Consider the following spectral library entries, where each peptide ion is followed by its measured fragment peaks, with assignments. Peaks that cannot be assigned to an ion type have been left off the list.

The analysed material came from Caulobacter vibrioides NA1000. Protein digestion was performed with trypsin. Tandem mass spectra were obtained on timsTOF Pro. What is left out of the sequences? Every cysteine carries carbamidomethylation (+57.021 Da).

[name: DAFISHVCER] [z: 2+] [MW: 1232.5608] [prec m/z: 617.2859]
1233.568[100] (p) / 1118.538[10] (y_9) / 1047.502[35] (y_8) / 900.434[35] (y_7) / 787.350[93] (y_6)
770.385[3] (b_7) / 770.320[5] (y_6-NH3) / 769.344[6] (y_6-H2O) / 700.318[38] (y_5) / 683.290[3] (y_5-NH3)
653.302[3] (b_6-H2O) / 608.283[3] (p-H2O^2) / 563.261[26] (y_4) / 546.235[2] (y_4-NH3) / 534.255[2] (b_5)
485.249[1] (int FISH) / 464.192[14] (y_3) / 447.225[5] (b_4) / 419.231[2] (a_4) / 334.139[24] (b_3)
324.166[2] (int SHV) / 306.143[3] (a_3) / 304.160[3] (y_2) / 287.133[2] (y_2-NH3)
//
Posterior probability: 99%

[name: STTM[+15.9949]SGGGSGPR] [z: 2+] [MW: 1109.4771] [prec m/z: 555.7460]
922.405[9] (y_10) / 904.385[7] (y_10-H2O) / 821.358[65] (y_9) / 674.322[100] (y_8) / 587.293[40] (y_7)
530.266[18] (y_6) / 473.244[15] (y_5) / 461.704[25] (y_10^2) / 452.697[15] (y_10-H2O^2) / 402.661[5] (y_9-NH3^2)
272.121[11] (b_3-H2O)
//
Posterior probability: 99%

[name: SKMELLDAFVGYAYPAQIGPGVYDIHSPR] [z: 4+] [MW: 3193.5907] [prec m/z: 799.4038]
2061.017[38] (y_19) / 2003.994[8] (y_18) / 1840.934[20] (y_17) / 1769.894[54] (y_16) / 1606.833[100] (y_15)
1509.772[12] (y_14) / 1438.734[7] (y_13) / 1310.679[23] (y_12) / 1197.596[40] (y_11) / 1191.606[10] (b_11)
1140.575[27] (y_10) / 1134.584[4] (b_10) / 1035.516[11] (b_9) / 1007.519[11] (a_9) / 887.444[30] (y_7)
870.431[4] (b_8-H2O) / 817.406[7] (b_7) / 795.417[5] (y_15-NH3^2) / 724.363[6] (y_6) / 713.361[6] (b_13^2)
707.334[3] (y_6-NH3) / 677.833[6] (b_12^2) / 609.344[13] (y_5) / 590.299[4] (y_11-H2O^2) / 536.284[25] (y_15^3)
496.260[13] (y_4) / 467.256[4] (int PAQIG) / 410.238[4] (int PAQI) / 374.172[4] (int MEL) / 359.201[15] (y_3)
342.203[4] (int LLD) / 297.155[16] (int PAQ) / 292.126[7] (int GYA) / 272.169[3] (y_2)
//
Posterior probability: 99%

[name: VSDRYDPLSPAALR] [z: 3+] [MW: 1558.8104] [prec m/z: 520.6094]
1460.748[16] (y_13) / 1033.494[15] (b_9) / 1015.481[4] (b_9-H2O) / 946.459[9] (b_8) / 918.468[23] (a_8)
833.378[35] (b_7) / 824.496[2] (y_8) / 806.482[4] (y_8-H2O) / 736.326[66] (b_6) / 727.449[4] (y_7)
719.298[3] (b_6-NH3) / 718.315[9] (b_6-H2O) / 614.361[81] (y_6) / 556.772[2] (b_10-H2O^2) / 550.224[5] (int DRYD)
527.330[100] (y_5) / 510.303[5] (y_5-NH3) / 458.240[4] (b_4) / 430.274[29] (y_4) / 417.193[6] (b_7^2)
359.236[4] (y_3) / 271.178[3] (y_2-NH3) / 256.129[1] (int SPA) / 211.145[2] (int PL)
//
Posterior probability: 99%

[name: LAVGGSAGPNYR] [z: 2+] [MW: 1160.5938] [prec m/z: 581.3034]
1048.514[5] (y_11) / 977.477[42] (y_10) / 959.467[12] (y_10-H2O) / 878.411[100] (y_9) / 860.394[7] (y_9-H2O)
824.417[2] (b_10) / 821.388[32] (y_8) / 764.367[20] (y_7) / 677.335[33] (y_6) / 606.296[47] (y_5)
589.273[3] (y_5-NH3) / 572.294[2] (p-H2O^2) / 556.312[1] (b_7) / 549.275[19] (y_4) / 467.260[3] (b_6-H2O)
435.195[2] (y_3-NH3) / 402.186[3] (y_8-H2O^2) / 398.243[1] (b_5) / 341.220[2] (b_4) / 338.181[2] (y_2)
313.224[2] (a_4) / 214.118[2] (int VGG)
//
Posterior probability: 99%